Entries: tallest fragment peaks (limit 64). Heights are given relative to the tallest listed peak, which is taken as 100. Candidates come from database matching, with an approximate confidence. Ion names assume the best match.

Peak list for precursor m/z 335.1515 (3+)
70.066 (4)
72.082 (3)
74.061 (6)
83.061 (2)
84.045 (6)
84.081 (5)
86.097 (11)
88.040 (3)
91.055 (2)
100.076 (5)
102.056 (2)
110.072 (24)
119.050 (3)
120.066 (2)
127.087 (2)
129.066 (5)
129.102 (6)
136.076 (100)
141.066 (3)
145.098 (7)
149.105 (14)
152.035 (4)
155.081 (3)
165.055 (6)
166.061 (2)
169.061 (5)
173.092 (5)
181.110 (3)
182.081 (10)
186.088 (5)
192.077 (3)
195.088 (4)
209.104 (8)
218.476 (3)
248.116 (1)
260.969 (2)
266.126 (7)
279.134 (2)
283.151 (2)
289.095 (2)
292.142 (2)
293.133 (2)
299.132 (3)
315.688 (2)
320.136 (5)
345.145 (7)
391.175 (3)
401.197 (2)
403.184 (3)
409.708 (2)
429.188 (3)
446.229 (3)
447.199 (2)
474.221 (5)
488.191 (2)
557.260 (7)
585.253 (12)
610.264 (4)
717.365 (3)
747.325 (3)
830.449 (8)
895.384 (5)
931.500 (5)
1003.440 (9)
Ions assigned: 136.076 imm Y | 110.072 imm H | 182.081 y1 | 1003.440 p | 209.104 internal AH | 266.126 internal HAG | 345.145 y2 | 84.045 imm Q-NH3 | 169.061 b2-NH3 | 129.066 internal AG | 186.088 b2 | 195.088 internal GH | 610.264 y5 | 403.184 internal HAGH | 429.188 internal AGHY | 747.325 y6 | 181.110 internal AH-CO
Call: GQAHAGHYY
How sure: very strong, 99%
Formula: C45H58N14O13 | Calculated monoisotopic mass: 1002.4308 Da | Mass error: +1.9 ppm | Matched intensity: 53% | Bonds covered: 5 of 8 | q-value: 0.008 | From protein: Ubiquitin carboxyl-terminal hydrolase 24 (USP24, Q9UPU5) | Species: Homo sapiens | Neutral mass: 1002.433 Da

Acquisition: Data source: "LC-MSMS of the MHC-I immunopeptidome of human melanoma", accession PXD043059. Species: Homo sapiens. A protease was not used on the sample before the peptides were measured. Measured on orbitrap.